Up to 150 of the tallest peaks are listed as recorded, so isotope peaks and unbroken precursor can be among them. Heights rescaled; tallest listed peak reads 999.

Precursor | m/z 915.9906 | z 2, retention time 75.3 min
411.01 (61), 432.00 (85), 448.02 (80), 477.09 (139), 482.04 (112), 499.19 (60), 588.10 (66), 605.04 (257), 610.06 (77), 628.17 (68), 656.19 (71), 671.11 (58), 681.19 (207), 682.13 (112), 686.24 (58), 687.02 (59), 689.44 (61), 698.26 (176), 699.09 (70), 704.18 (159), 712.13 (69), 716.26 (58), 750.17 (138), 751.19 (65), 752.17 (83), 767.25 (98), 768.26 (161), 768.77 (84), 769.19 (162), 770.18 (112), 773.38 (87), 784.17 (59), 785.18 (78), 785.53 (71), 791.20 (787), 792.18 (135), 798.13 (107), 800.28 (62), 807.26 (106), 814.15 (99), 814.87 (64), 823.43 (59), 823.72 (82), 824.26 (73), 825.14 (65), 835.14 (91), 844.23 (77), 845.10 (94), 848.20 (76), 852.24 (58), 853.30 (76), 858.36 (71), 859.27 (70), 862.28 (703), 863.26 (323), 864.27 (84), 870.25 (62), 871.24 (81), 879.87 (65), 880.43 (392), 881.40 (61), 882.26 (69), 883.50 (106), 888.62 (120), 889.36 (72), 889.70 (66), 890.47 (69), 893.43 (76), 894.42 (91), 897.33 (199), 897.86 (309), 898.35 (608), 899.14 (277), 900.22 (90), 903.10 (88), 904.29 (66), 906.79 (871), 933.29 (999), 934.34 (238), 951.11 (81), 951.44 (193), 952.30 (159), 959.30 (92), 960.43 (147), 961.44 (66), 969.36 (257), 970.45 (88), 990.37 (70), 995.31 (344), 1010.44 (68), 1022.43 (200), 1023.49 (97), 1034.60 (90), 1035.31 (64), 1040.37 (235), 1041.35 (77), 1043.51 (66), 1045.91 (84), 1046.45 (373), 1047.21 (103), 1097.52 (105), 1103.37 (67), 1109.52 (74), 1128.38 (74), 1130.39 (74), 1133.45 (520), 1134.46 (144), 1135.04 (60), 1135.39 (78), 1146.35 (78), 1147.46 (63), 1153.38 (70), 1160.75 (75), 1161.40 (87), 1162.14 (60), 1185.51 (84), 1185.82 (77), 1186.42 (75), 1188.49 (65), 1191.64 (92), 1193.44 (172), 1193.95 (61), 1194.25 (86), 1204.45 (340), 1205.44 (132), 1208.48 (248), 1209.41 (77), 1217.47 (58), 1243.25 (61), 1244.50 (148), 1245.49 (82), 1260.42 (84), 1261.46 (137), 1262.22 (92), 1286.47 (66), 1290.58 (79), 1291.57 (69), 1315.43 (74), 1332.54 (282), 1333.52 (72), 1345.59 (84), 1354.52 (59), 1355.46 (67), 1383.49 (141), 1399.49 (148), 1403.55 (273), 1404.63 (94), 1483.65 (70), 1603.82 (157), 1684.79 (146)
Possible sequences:
* QVSLAQASLAASVQQMAK 99%
Formula: C77H135N23O26S
Calculated mass: 1829.9669 Da
Precursor mass error: -0.2 ppm
Matched intensity: 52%
Backbone bonds with an ion: 12 of 17
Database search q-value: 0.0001
Observed mass: 1829.967 Da
Residues the ladder does not order: Q1-V2, S3-L4, Q15-K18
What each peak is: 477.09: y4, 605.04: y5, 704.18: y6, 791.20: y7, 862.28: y8, 933.29: y9, 1046.45: y10, 1133.45: y11, 1204.45: y12, 1332.54: y13, 1403.55: y14, 1603.82: y16, 499.19: b5, 698.26: b7, 785.18: b8, 898.35: b9, 969.36: b10, 1040.37: b11, 1354.52: b14, 588.10: y5-NH3, 686.24: y6-H2O, 844.23: y8-H2O, 411.01: b4-NH3, 482.04: b5-NH3, 610.06: b6-NH3, 681.19: b7-NH3, 767.25: b8-H2O, 768.26: b8-NH3, 951.44: b10-H2O, 1022.43: b11-H2O, 1109.52: b12-H2O, 1208.48: b13-H2O, 1684.79: b17 or y17-H2O, 906.79: precursor-H2O 2+, 682.13: b7-NH3 M+1, 699.09: b7 M+1, 792.18: y7 M+1, 863.26: y8 M+1, 934.34: y9 M+1, 970.45: b10 M+1, 1023.49: b11-H2O M+1, 1041.35: b11 M+1, 1134.46: y11 M+1, 1205.44: y12 M+1, 1333.52: y13 M+1, 1404.63: y14 M+1

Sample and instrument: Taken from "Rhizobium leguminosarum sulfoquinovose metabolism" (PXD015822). The sample under study is from Rhizobium cf. leguminosarum. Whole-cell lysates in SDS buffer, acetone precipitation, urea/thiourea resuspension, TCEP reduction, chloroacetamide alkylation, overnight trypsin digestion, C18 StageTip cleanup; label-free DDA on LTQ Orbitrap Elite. Cleaved with trypsin. Precursors were fragmented using CID; instrument: LTQ Orbitrap Elite. Low-resolution MS/MS; allow 0.5 m/z on fragment masses.